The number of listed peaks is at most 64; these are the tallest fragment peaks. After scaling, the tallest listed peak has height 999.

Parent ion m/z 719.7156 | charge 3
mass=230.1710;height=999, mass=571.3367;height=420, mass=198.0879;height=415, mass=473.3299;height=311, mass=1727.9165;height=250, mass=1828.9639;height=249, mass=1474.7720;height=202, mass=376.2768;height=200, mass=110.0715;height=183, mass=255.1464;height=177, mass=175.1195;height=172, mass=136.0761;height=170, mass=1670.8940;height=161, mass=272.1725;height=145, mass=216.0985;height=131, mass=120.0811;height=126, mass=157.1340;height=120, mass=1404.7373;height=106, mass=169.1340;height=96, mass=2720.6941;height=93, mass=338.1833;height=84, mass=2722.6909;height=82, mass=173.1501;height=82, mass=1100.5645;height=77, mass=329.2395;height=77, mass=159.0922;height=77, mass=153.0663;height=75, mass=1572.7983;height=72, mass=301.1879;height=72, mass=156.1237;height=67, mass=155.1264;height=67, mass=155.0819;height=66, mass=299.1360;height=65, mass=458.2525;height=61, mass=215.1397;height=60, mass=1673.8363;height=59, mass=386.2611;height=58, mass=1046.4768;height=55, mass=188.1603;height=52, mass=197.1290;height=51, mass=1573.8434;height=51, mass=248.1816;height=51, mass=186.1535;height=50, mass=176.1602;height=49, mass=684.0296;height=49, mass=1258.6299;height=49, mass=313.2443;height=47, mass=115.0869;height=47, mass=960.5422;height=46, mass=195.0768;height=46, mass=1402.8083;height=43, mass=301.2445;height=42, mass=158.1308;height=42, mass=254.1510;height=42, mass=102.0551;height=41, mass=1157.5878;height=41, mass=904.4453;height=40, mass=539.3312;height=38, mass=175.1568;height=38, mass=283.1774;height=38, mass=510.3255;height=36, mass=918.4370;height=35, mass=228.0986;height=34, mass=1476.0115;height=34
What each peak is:
175.1195 → y1
272.1725 → y2
458.2525 → y3
571.3367 → y4
1046.4768 → y8
1474.7720 → y10
1573.8434 → y11
1670.8940 → y12
1727.9165 → y13
1828.9639 → y14
216.0985 → b3
255.1464 → y2-NH3
198.0879 → b3-H2O
254.1510 → int. GPV
102.0551 → imm(E)
159.0922 → imm(W)
230.1710 → whole tag
ID: GSAITGPVAK(tmt)EC(cam)ADLWPR
ID confidence: 99%
Modifications: a TMT 6/10/11-plex tag on K10 and carbamidomethylation on C12
Calculated monoisotopic mass: 2156.1251 Da
Precursor mass error: -0.1 ppm
Matched intensity: 51%
Backbone bonds with an ion: 11 of 17
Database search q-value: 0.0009
Source protein: Large ribosomal subunit protein uL14 (RPL23, P62829)
Residues: 114-131
Observed mass: 2156.125 Da
Residues the ladder does not order: G1-A3, A9-K10, E11-D14

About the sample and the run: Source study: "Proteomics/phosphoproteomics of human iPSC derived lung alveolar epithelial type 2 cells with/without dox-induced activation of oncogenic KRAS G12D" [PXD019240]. The analysed material came from Homo sapiens. Conditions of this sample: strain: iPSC line with NKX2-1 GFP and SFTPC tdTomato reporters; material: iPSC-derived alveolar epithelial type 2 cells; genotype: doxycycline-inducible KRAS G12D in AAVS1; extract: whole proteome; tmt mix: doxycycline vs vehicle. Digestion enzyme: trypsin. The mass spectrometer used for acquisition was Q Exactive HF-X. Where isotope peaks gave a fragment's charge, it was converted to its singly charged m/z.